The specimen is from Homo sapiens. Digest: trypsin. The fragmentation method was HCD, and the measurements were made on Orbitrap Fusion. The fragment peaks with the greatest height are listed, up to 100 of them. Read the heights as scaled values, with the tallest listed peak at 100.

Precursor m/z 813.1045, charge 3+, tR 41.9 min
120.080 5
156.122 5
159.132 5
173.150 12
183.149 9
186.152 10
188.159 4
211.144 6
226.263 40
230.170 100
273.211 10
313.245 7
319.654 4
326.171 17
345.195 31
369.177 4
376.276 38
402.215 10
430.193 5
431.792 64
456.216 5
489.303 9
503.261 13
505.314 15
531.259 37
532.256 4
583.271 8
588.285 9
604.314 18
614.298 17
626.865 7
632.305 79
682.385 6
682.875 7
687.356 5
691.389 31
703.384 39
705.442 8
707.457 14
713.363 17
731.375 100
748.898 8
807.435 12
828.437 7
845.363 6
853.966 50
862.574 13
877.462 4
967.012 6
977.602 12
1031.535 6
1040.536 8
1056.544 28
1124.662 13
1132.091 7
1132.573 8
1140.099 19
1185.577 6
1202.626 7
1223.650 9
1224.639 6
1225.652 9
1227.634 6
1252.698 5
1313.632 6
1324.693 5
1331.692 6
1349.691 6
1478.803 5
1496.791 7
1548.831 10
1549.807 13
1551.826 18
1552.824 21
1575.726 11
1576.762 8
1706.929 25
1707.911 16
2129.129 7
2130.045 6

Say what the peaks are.
376.28 y1, 505.31 y2, 862.57 y3, 431.79 y3^2, 977.60 y4, 489.30 y4^2, 1124.66 y5, 626.87 y6^2, 691.39 y7^2, 1496.79 y8, 748.90 y8^2, 1706.93 y10, 853.97 y10^2, 345.20 b1, 402.22 b2, 531.26 b3, 632.31 b4, 731.38 b5, 828.44 b6, 1056.54 b8, 1185.58 b9, 1313.63 b10, 1575.73 b12, 967.01 b13^2, 682.39 y7-H2O^2, 682.88 y7-NH3^2, 1478.80 y8-H2O, 614.30 b4-H2O, 713.36 b5-H2O, 503.26 a3, 604.31 a4, 807.44 parent-NH3^3, 183.15 internal-PI-CO, 211.14 internal-PI, 326.17 internal-PID, 583.27 internal-PIDEQ, 120.08 imm. F, 230.17 intact tag

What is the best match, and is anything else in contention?
[TMT6plex]-N[Deamidated]GETVPIDEQFDK[TMT6plex]EK[TMT6plex] - firm

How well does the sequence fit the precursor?
Error -3.1 ppm vs. calculated m/z 813.1070.